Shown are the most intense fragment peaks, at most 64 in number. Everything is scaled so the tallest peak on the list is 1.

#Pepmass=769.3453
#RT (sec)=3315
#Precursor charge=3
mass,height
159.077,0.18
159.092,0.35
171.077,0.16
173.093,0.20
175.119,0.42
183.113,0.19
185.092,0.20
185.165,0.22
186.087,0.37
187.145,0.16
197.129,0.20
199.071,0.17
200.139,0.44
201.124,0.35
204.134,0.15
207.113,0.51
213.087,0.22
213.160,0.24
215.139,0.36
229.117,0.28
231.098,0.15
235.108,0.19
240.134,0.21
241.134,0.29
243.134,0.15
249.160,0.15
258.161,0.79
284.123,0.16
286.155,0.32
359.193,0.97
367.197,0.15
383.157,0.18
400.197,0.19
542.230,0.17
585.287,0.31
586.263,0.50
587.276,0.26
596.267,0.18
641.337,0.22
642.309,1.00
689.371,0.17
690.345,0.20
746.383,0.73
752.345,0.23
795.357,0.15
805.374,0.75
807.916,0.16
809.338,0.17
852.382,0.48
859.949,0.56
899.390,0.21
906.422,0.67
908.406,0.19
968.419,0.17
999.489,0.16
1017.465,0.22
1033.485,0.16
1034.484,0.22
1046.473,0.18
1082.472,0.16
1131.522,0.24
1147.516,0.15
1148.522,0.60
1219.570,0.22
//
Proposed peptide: WVNADPSESTANQTYGPEPDK
Confidence in the match: secure
Precursor mass error: +0.3 ppm
Bond coverage: 12 of 20
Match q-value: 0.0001
Organism: Giardia intestinalis
Measured neutral mass: 2305.014 Da
Stretches of unproven order: W1-V2, A4-D5, P6-E8, S9-T10, P17-E18, P19-K21
Peak labels: 359.193 (y3); 585.287 (y5); 642.309 (y6); 805.374 (y7); 906.422 (y8); 1034.484 (y9); 1148.522 (y10); 1219.570 (y11); 286.155 (b2); 400.197 (b3); 586.263 (b5); 899.390 (b8); 852.382 (y16-17^2); 968.419 (b9-18); 258.161 (a2); 173.093 (internal TA); 185.092 (internal PS); 186.087 (internal NA); 213.087 (internal DP); 284.123 (internal ADP); 159.092 (Imm-W)

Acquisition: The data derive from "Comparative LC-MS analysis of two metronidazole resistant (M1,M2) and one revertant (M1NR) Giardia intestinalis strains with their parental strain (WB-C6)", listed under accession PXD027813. The material is from Giardia lamblia ATCC 50803. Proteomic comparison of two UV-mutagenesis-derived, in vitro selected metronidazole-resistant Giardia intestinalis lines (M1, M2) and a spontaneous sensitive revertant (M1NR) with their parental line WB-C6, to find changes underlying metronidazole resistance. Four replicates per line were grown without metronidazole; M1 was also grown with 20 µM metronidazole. Recorded for this sample: material: trophozoite cells; medium: TYI-S-33; strain: WB-C6; genotype: parental, metronidazole sensitive. Proteins were cut into peptides with trypsin. Recorded with HCD fragmentation (instrument: Q Exactive Plus).